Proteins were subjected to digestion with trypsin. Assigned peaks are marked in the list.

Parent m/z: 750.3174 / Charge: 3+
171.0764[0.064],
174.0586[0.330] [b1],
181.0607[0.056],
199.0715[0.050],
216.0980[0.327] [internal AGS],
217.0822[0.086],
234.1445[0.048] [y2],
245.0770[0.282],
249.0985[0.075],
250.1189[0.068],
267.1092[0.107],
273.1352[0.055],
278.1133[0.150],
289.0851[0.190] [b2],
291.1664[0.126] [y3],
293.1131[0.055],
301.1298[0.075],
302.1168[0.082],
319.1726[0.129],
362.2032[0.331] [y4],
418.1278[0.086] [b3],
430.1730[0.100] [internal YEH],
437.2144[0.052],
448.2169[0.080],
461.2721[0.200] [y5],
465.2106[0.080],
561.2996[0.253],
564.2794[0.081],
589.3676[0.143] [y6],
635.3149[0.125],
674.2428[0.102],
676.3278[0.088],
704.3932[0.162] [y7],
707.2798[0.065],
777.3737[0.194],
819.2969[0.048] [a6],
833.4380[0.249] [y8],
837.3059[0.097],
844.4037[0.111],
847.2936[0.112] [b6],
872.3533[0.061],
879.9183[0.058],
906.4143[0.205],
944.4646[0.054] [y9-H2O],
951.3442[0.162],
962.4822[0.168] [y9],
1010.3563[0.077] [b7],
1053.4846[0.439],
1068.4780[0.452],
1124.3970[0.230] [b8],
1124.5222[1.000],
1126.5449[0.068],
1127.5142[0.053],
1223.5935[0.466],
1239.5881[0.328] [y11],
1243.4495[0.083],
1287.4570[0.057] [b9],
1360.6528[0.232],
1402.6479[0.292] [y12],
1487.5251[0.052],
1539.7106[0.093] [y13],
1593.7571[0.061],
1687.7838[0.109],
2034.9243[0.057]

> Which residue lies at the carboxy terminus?
Lysine, K.

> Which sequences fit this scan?
[+42.0106]-MDEYEHYNYEEDKVAGSK, probability 0.99